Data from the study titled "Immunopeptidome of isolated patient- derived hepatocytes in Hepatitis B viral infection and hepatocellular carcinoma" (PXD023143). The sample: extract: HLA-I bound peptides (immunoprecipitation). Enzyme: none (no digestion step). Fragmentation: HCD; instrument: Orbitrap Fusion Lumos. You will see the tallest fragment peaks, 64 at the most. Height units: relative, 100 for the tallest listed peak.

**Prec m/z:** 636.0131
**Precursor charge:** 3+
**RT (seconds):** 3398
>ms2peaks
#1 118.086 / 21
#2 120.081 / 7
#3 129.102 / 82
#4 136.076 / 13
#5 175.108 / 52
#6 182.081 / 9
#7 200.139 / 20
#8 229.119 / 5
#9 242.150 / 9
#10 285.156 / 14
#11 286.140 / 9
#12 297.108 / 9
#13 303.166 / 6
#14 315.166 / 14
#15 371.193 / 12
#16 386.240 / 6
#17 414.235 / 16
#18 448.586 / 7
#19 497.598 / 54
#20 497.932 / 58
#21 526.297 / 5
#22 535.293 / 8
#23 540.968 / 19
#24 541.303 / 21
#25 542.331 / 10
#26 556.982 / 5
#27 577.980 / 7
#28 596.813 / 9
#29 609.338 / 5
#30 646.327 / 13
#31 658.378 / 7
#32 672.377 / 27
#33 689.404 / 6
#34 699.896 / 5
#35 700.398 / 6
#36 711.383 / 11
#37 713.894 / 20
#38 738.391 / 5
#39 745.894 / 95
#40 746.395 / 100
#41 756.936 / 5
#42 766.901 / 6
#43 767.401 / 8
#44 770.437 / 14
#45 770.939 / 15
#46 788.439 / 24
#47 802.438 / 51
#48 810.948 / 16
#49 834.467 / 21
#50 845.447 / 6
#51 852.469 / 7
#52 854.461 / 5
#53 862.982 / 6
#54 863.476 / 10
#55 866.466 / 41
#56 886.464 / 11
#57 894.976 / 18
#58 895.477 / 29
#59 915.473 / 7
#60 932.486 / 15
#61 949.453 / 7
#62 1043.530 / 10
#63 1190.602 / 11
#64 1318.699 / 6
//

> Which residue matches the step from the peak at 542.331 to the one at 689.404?
Measured gap 147.073 versus residue mass 147.068: a match to phenylalanine (F).

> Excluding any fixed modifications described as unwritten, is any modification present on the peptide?
Yes. Reportable: oxidation on M14.

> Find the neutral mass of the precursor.
The m/z less the proton mass (1.00728), all multiplied by 3, is 1905.017 Da.

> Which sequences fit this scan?
AKDVKFGADARALM(ox)LQGV
Probability: 99%

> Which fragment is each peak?
* 118.086 = y1
* 175.108 = y2
* 303.166 = y3
* 200.139 = b2
* 315.166 = b3
* 414.235 = b4
* 542.331 = b5
* 689.404 = b6
* 932.486 = b9
* 672.377 = b13++
* 745.894 = b14++
* 802.438 = b15++
* 866.466 = b16++
* 894.976 = b17++
* 285.156 = y3-H2O
* 286.140 = y3-NH3
* 738.391 = y14-NH3++
* 386.240 = a4
* 120.081 = F immonium
* 746.395 = b14++ isotope
* 895.477 = b17++ isotope

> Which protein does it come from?
60 kDa heat shock protein, mitochondrial (HSPD1, P10809), residues 27 to 44.

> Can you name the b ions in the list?
b2, b3, b4, b5, b6, b9, b13, b14, b15, b16 and b17.

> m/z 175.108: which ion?
m/z 175.108 is y2: the last 2 residues (GV), charge 1+.